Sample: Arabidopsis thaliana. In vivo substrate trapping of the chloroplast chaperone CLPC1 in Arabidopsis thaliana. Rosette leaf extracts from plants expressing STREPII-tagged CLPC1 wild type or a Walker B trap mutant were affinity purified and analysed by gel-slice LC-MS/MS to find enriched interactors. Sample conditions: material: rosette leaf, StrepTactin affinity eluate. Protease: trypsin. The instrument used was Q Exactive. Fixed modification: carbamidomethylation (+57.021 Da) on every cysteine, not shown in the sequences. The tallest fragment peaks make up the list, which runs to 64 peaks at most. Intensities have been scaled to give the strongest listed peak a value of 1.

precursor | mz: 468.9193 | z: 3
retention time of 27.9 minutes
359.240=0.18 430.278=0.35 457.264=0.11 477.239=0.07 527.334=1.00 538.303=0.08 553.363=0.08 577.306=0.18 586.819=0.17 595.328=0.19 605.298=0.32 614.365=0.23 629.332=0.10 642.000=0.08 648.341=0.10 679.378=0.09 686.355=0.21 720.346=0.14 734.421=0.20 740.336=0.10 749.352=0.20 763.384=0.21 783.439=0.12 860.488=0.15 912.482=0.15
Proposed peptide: TRYPSWSPAAIR
Match confidence: highly likely
Mods: none | Formula: C64H97N19O17 | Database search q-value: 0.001 | Order not shown by the fragments: T1-S5, A10-R12
Ions assigned:
* 359.240 = y3
* 430.278 = y4
* 527.334 = y5
* 614.365 = y6
* 605.298 = b5